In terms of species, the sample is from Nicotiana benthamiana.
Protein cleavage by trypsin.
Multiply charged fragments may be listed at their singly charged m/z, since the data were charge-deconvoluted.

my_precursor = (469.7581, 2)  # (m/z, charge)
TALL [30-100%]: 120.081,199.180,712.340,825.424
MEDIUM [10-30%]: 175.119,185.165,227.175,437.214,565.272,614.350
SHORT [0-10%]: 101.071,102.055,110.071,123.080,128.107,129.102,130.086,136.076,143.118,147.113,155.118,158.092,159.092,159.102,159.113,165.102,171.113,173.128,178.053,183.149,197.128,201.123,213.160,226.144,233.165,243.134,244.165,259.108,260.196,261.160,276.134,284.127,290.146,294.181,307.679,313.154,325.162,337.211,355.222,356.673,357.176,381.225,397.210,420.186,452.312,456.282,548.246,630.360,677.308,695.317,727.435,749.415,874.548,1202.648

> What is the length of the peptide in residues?
Its length is 7 residues.

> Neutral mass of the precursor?
937.502 Da; that is (m/z − 1.00728) times 2.

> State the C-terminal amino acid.
R, that is, arginine.

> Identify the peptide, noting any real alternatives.
1) ILFQFDR | 0.99

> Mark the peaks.
- y_5, 712.340
- a_2, 199.180
- F immonium, 120.081
- y_6, 825.424
- y_4, 565.272
- b_2, 227.175
- y_1, 175.119
- y_3, 437.214
- internal-LF-CO, 233.165
- internal-FQ, 276.134
- y_4-NH3, 548.246
- y_5-NH3, 695.317
- y_3-NH3, 420.186
- internal-LF, 261.160
- Q immonium, 101.071
- y_5++, 356.673
- y_2, 290.146
- y_1-NH3, 158.092

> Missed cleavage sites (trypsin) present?
No missed sites.

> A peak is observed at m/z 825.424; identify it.
m/z 825.424 is identified as y_6, representing the last 6 residues (LFQFDR), charge 1+.

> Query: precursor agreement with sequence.
Since the calculated m/z is 469.7584, the error works out to -0.5 ppm.